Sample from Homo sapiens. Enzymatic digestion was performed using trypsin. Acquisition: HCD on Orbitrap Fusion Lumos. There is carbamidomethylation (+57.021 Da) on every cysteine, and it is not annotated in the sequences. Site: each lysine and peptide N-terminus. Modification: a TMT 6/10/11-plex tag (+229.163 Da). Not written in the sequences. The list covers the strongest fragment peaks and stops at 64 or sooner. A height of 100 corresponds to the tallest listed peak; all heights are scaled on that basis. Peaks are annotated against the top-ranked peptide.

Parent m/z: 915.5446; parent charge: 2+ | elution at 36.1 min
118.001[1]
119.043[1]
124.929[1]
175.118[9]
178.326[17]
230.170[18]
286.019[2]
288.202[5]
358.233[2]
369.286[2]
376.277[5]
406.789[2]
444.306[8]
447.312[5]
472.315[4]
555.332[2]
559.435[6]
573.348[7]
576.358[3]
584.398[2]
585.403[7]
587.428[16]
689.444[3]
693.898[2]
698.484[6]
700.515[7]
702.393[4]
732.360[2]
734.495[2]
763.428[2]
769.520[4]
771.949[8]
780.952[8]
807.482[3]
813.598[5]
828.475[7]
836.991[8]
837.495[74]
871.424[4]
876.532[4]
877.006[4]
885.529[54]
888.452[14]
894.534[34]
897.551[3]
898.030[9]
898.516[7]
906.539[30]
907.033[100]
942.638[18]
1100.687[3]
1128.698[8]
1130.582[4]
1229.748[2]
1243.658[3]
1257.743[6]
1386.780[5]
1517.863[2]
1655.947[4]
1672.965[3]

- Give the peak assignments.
  175.118: y1, 230.170: tag ion, 288.202: y2, 444.306: y3, 555.332: y4-18, 559.435: a1, 573.348: y4, 587.428: b1, 693.898: b8^2, 700.515: b2, 702.393: y5, 763.428: b9-17^2, 771.949: b9^2, 813.598: b3, 828.475: b10^2, 871.424: y7-17, 888.452: y7, 906.539: precursor-18^2, 907.033: precursor-17^2, 942.638: b4, 1128.698: b6, 1130.582: y9, 1229.748: a7, 1243.658: y10, 1257.743: b7, 1386.780: b8, 1655.947: b10

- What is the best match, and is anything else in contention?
  - KLLEGEEERLR - almost certain